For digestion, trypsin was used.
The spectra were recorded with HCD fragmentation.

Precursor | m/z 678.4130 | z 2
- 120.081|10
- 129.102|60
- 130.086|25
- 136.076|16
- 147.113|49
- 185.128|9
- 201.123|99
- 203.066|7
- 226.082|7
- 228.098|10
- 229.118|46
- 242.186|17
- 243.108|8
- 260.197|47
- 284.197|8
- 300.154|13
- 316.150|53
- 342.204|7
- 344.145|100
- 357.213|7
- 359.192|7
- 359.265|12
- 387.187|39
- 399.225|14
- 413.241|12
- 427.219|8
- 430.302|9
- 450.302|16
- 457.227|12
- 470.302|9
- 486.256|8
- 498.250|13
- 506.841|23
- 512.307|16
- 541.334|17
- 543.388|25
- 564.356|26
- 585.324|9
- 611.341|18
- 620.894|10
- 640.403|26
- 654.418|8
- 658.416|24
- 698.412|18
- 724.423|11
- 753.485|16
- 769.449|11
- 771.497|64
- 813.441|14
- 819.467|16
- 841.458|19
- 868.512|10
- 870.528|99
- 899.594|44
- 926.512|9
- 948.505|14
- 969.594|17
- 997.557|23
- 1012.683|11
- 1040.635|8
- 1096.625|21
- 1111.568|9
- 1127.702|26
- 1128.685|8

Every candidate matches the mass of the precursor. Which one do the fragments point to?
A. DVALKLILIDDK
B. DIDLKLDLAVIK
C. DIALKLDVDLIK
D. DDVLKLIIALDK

B, that is, DIDLKLDLAVIK. b and y ions that find a matching peak: 5 for A, 23 for B, 13 for C and 2 for D.

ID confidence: 99%
Fragment ions: 344.145 [b3], 201.123 [a2], 771.497 [y7], 129.102 [y1-H2O], 316.150 [a3], 147.113 [y1], 260.197 [y2], 229.118 [b2], 899.594 [y8], 640.403 [y6-H2O], 564.356 [y10^2], 1127.702 [y10], 543.388 [y5], 130.086 [y1-NH3], 658.416 [y6], 997.557 [b9], 506.841 [y9^2], 1096.625 [b10], 698.412 [b6], 242.186 [y2-H2O], 450.302 [y8^2], 753.485 [y7-H2O], 399.225 [internal-DLAV], 813.441 [b7], 300.154 [internal-DLA], 457.227 [b4], 359.265 [y3], 413.241 [internal-LDLA], 1012.683 [y9], 620.894 [y11^2], 185.128 [internal-LA], 430.302 [y4], 585.324 [b5], 926.512 [b8], 284.197 [internal-LAV], 357.213 [internal-DLK], 342.204 [internal-IDL]